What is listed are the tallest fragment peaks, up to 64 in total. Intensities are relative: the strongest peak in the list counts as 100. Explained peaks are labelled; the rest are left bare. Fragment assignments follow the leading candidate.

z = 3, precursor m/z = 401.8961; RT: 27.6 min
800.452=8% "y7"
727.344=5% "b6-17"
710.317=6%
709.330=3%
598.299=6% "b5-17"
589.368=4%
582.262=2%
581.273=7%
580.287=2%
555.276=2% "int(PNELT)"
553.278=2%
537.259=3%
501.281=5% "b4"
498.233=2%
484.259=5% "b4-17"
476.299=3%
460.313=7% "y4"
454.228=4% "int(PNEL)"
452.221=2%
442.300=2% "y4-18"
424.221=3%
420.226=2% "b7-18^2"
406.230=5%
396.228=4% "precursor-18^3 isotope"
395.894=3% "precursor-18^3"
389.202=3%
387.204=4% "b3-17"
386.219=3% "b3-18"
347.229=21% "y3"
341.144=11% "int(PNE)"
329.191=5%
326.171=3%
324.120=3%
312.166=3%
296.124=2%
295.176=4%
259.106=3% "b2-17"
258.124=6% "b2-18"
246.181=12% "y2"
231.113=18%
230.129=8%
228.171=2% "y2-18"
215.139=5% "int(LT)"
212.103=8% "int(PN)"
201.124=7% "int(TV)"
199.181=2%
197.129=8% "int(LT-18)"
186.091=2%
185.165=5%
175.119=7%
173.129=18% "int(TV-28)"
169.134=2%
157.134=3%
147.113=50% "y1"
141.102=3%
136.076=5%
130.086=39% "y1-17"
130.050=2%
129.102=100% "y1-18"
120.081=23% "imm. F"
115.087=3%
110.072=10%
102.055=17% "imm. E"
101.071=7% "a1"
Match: QFKPNELTVK [99%]
PTMs: none
Chemical formula: C55H90N14O16
Theoretical neutral mass: 1202.6659 Da
Intensity explained: 74%
Source protein: Heat shock protein 27 (Hsp27, P02518)
Organism: Drosophila melanogaster
Order taken from the database: Q1-K3, N5-E6

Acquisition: This one is from Drosophila melanogaster. Conditions of this sample: strain: w1118; material: ovary; genotype: wild type (control); time: 3-5 days old; treatment: Nxf3 immunoprecipitation; extract: anti-Nxf3 immunoprecipitate, on-bead trypsin digest. Proteins were subjected to digestion with trypsin. Recorded with HCD fragmentation (instrument: Q Exactive HF).